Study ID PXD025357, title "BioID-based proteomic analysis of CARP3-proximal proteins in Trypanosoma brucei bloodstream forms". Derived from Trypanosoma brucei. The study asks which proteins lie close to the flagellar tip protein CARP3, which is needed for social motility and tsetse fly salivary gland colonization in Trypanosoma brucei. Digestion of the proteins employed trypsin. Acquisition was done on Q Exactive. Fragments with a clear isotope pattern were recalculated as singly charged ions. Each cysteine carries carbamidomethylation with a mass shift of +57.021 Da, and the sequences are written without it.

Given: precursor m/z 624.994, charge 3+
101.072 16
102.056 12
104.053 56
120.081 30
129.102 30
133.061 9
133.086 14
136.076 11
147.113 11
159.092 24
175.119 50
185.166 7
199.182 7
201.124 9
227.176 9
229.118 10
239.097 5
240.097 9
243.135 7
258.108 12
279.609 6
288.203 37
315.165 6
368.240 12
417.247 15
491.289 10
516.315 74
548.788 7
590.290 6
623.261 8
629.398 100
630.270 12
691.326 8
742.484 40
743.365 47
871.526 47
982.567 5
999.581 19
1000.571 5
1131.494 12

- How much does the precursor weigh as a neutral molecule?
  1871.960 Da, where the mass equals 3 times (m/z − 1.00728).

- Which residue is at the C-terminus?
  The residue is arginine (R).

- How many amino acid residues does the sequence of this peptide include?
  Residues: 16.

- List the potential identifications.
  (ac)-GSKGEELMQELIVELR (99%)

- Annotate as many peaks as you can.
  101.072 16 Q immonium
102.056 12 E immonium
104.053 56 M immonium
120.081 30 unassigned
129.102 30 unassigned
133.061 9 unassigned
133.086 14 unassigned
136.076 11 unassigned
147.113 11 unassigned
159.092 24 unassigned
175.119 50 y_1+
185.166 7 unassigned
199.182 7 int(LI-CO)
201.124 9 int(VE-CO)
227.176 9 int(LI)
229.118 10 int(VE)
239.097 5 unassigned
240.097 9 int(QE-H2O)
243.135 7 int(EL)
258.108 12 int(QE)
279.609 6 unassigned
288.203 37 y_2+
315.165 6 b_3+
368.240 12 unassigned
417.247 15 y_3+
491.289 10 y_8-H2O++
516.315 74 y_4+
548.788 7 unassigned
590.290 6 unassigned
623.261 8 unassigned
629.398 100 y_5+
630.270 12 b_6+
691.326 8 unassigned
742.484 40 y_6+
743.365 47 b_7+
871.526 47 y_7+
982.567 5 y_8-NH3+
999.581 19 y_8+
1000.571 5 unassigned
1131.494 12 b_10+